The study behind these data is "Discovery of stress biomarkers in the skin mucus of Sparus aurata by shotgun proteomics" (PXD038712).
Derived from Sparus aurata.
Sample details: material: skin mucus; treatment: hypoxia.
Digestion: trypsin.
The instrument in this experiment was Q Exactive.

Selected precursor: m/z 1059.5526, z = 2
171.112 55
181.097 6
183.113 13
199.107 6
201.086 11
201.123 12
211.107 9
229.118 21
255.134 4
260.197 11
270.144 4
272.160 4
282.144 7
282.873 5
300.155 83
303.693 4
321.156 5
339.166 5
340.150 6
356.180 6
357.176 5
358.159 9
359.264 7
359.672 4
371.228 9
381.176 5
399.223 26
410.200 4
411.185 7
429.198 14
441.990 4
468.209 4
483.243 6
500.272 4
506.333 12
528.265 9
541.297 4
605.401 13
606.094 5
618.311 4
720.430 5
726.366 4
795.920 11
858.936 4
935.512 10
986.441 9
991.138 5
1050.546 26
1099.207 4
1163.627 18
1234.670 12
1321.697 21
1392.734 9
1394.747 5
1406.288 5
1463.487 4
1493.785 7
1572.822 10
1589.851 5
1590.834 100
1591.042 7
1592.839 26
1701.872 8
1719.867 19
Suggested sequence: AVEVEPTASALN[Deamidated]TNDVFVLK - probable; AVEVEPTASALNTN[Deamidated]DVFVLK - unlikely
PTMs: deamidation on N12 | Molecular formula: C94H152N22O33 | Precursor error: +0.7 ppm | Matched intensity: 76% | Bond coverage: 16 of 19 | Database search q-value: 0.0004 | From protein: Scinderin like a (scinla, A0A671V506) | Location: 521-540 | Taxon: Sparus aurata | Observed mass: 2117.091 Da
Interpreted peaks under the best match:
171.112 55 b2
181.097 6 int. PT-H2O
183.113 13 none
199.107 6 int. PT
201.086 11 none
201.123 12 int. VE-CO
211.107 9 int. VE-H2O
229.118 21 int. VE
255.134 4 none
260.197 11 y2
270.144 4 int. PTA
272.160 4 a3
282.144 7 b3-H2O
282.873 5 none
300.155 83 b3
303.693 4 none
321.156 5 none
339.166 5 none
340.150 6 int. EVE-H2O
356.180 6 none
357.176 5 int. PTAS
358.159 9 int. EVE
359.264 7 y3
359.672 4 none
371.228 9 a4
381.176 5 none
399.223 26 b4
410.200 4 none
411.185 7 none
429.198 14 none
441.990 4 none
468.209 4 none
483.243 6 none
500.272 4 a5
506.333 12 y4
528.265 9 b5
541.297 4 int. PTASAL
605.401 13 y5
606.094 5 none
618.311 4 none
720.430 5 y6
726.366 4 b7
795.920 11 y15^2
858.936 4 none
935.512 10 y8
986.441 9 none
991.138 5 none
1050.546 26 y9
1099.207 4 none
1163.627 18 y10
1234.670 12 y11
1321.697 21 y12
1392.734 9 y13
1394.747 5 none
1406.288 5 none
1463.487 4 none
1493.785 7 y14
1572.822 10 y15-H2O
1589.851 5 none
1590.834 100 y15
1591.042 7 none
1592.839 26 none
1701.872 8 y16-H2O
1719.867 19 y16